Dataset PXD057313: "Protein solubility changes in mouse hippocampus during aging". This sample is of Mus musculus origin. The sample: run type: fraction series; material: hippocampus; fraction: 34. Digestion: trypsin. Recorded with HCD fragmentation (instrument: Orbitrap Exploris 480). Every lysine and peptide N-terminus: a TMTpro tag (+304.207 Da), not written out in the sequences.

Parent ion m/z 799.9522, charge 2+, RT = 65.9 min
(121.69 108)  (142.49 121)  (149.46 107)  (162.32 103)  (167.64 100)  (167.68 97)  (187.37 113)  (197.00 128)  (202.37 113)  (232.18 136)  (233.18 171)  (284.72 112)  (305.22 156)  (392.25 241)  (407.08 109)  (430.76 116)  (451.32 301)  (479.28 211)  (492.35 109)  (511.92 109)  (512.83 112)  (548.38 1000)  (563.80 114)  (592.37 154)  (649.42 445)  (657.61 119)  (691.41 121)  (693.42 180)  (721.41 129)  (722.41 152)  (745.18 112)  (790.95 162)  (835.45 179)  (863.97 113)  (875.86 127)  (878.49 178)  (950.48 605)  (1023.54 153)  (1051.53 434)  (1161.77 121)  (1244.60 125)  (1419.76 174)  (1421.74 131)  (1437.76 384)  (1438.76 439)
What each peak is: 451.32 y(1) +K; 548.38 y(2) +P; 649.42 y(3) +T; 878.49 y(5) +ND; 392.25 b(1) +S; 479.28 b(2) +S; 592.37 b(3) +L; 721.41 b(4) +E; 835.45 b(5) +N; 950.48 b(6) +D; 1051.53 b(7) +T; 693.42 a(4); 1023.54 a(7); 790.95 p-H2O++; 305.22 whole tag
Sequence: SSLENDTPK, probability 99%
Calculated monoisotopic mass: 1597.8808 Da
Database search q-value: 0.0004
Protein match: Raftlin (Rftn1, Q6A0D4)
Organism: Mus musculus
Observed mass: 1597.890 Da
Order taken from the database: none